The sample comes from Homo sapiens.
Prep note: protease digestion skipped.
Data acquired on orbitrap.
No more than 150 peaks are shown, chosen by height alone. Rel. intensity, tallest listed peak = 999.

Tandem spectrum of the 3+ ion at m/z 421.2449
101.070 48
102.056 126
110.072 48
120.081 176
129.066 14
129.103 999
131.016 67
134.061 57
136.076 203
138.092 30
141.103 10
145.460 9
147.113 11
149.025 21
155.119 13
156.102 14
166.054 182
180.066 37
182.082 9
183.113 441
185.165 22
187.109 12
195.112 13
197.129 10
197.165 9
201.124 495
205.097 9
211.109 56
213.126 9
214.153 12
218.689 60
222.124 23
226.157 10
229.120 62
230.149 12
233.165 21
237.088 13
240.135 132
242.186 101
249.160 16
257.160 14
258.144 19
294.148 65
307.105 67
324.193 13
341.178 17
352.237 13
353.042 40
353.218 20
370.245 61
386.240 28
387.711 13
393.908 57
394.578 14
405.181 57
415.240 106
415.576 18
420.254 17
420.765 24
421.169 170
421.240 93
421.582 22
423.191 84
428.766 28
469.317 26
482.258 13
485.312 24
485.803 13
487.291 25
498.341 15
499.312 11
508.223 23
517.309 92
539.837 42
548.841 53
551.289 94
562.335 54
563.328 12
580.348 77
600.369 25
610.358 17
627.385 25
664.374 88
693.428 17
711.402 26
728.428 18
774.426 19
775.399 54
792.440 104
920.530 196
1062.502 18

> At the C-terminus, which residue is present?
M, methionine.

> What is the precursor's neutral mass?
Neutral mass = 3 × (m/z − 1.00728) = 1260.713 Da.

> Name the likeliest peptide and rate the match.
EVIKQLKEKM(+15.99)
Confidence: almost certain, 99%

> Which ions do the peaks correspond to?
201.124 (a2), 920.530 (y7), 166.054 (y1), 102.056 (a1), 415.240 (parent-18^3), 792.440 (y6), 551.289 (y4), 517.309 (y8^2), 664.374 (y5), 423.191 (y3), 580.348 (b5-18), 294.148 (y2), 229.120 (b2), 370.245 (int(IKQ)), 405.181 (y3-18), 211.109 (b2-18), 775.399 (y6-17), 548.841 (b9^2), 101.070 (immonium Q), 539.837 (b9-18^2), 386.240 (int(KEK)), 469.317 (int(VIKQ)), 600.369 (y5-64), 487.291 (y4-64), 485.312 (y8-64^2), 774.426 (y6-18), 415.576 (parent-18^3+i), 728.428 (y6-64), 693.428 (b6-18), 498.341 (int(KQLK)), 324.193 (b3-18), 387.711 (y6-18^2), 230.149 (y2-64)